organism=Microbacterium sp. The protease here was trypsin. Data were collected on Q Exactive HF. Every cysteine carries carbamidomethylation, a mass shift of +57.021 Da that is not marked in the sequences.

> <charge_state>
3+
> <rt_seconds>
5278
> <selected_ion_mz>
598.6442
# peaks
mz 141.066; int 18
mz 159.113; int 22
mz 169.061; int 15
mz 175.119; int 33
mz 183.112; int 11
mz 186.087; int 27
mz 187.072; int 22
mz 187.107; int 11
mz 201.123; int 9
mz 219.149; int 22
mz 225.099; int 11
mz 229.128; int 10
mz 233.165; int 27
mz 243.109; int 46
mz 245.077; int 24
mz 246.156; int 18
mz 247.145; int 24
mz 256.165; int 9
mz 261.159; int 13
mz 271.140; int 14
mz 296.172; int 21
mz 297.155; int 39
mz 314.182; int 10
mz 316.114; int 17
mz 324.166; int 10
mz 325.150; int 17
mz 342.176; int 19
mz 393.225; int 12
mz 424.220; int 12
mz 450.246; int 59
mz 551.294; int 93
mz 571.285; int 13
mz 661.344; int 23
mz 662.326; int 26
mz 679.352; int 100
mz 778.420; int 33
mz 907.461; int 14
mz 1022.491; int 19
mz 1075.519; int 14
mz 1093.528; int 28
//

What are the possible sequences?
ANGVVFIADEVQTGFAR
Chance of being right: 0.99
Could also be: none found

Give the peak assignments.
169.061 (b2-NH3) | 175.119 (y1) | 186.087 (b2) | 187.072 (int. AD) | 219.149 (int. VF-CO) | 225.099 (b3-H2O) | 229.128 (y2-NH3) | 233.165 (int. FI-CO) | 243.109 (b3) | 245.077 (int. DE) | 246.156 (y2) | 247.145 (int. VF) | 256.165 (int. GVV) | 261.159 (int. FI) | 271.140 (int. NGV) | 314.182 (a4) | 316.114 (int. ADE) | 324.166 (b4-H2O) | 325.150 (b4-NH3) | 342.176 (b4) | 393.225 (y3) | 424.220 (b5-NH3) | 450.246 (y4) | 551.294 (y5) | 571.285 (b6-NH3) | 661.344 (y6-H2O) | 662.326 (y6-NH3) | 679.352 (y6) | 778.420 (y7) | 907.461 (y8) | 1022.491 (y9) | 1075.519 (y10-H2O) | 1093.528 (y10)

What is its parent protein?
4-aminobutyrate aminotransferase (gabT, A0A4Y4B4Y3, Microbacterium maritypicum), residues 261 to 277.